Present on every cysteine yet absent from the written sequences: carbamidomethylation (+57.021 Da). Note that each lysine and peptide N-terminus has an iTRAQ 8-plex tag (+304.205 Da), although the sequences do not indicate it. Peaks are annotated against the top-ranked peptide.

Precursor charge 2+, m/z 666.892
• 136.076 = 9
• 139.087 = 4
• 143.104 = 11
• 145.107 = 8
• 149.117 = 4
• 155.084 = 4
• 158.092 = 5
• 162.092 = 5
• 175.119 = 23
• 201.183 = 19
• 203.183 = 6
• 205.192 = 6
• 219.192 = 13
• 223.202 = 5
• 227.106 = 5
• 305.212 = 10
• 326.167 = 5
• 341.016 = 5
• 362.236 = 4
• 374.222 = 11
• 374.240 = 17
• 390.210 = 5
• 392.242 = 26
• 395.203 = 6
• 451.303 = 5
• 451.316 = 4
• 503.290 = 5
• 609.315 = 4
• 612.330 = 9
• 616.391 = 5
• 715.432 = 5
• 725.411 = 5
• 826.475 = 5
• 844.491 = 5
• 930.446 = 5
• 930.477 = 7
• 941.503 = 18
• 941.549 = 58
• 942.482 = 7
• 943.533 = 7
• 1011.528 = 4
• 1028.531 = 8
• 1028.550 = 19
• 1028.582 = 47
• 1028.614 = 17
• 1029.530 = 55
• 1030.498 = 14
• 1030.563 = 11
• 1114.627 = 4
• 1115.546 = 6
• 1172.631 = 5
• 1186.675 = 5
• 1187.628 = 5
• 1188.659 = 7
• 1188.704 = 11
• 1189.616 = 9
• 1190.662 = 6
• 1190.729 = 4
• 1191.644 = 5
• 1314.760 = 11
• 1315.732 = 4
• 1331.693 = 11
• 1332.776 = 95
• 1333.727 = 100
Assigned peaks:
175.119	y1+ +R
390.210	y4+ +GSA
503.290	y5+ +L
715.432	y7+ +VL
844.491	y8+ +E
941.549	y9+ +P
392.242	b1+ +S
158.092	y1-NH3+
826.475	y8-H2O+
1332.776	precursor+
305.212	cleaved tag
Ranked matches:
1. SPEVLLGSAR (secure)
Mods: only the fixed ones
Calculated mass: 1331.7716 Da
Intensity explained: 29%
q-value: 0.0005
Protein match: Protein kinase domain-containing protein (PPM1L, A0ABI7XY35)
Location: 203-212
Organism: Felis catus
Neutral mass: 1331.769 Da
Order not fixed by the main ion series: V4-L5, G7-A9

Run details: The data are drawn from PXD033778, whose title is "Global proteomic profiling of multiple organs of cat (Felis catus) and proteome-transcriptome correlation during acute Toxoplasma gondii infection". The biological source of the sample is Felis catus. The sample: time: 7 days post-infection. Proteins were cut into peptides with trypsin. The measurements were made on TripleTOF 5600.